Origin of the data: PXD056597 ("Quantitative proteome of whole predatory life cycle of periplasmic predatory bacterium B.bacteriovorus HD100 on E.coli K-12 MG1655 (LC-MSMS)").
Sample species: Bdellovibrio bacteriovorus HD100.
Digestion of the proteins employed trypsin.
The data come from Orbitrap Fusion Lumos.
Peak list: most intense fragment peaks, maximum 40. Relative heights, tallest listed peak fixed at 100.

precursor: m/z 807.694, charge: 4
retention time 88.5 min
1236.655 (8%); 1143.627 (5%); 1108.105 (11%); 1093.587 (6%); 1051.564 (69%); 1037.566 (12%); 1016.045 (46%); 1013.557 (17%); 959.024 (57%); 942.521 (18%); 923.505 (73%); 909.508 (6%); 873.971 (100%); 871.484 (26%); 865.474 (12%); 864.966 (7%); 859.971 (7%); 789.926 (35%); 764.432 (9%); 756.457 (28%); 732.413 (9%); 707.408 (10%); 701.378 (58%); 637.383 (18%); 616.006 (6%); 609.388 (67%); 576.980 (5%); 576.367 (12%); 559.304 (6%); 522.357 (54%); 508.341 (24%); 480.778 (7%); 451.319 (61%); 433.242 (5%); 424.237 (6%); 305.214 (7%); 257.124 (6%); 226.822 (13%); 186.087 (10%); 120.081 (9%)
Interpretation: [TMTpro]-GTLMGTLDTIRDPAVANAIAADFSAK[TMTpro] (confidence 99%)
Monoisotopic mass: 3226.7517 Da; Matched intensity: 82%; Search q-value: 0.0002; Source protein: DUF1585 domain-containing protein (Bd2532, Q6MK78); Species: Bdellovibrio bacteriovorus; Measured neutral mass: 3226.747 Da; Order not fixed by the main ion series: G1-L3, L7-D8, T9-R11, P13-A14
Ions assigned: 873.971 b14^2; 923.505 b15^2; 1051.564 b18^2; 609.388 y3; 451.319 y1; 959.024 b16^2; 522.357 y2; 1016.045 b17^2; 789.926 b12^2; 756.457 y4; 871.484 y5; 942.521 y6; 1013.557 y7; 865.474 b6; 576.367 b3; 1108.105 b19^2; 186.087 internal AN; 707.408 b4; 120.081 imm. F; 732.413 b11^2; 764.432 b5; 1236.655 b22^2; 305.214 intact tag; 864.966 b14-H2O^2; 1093.587 b8; 257.124 internal ANA; 1143.627 b20^2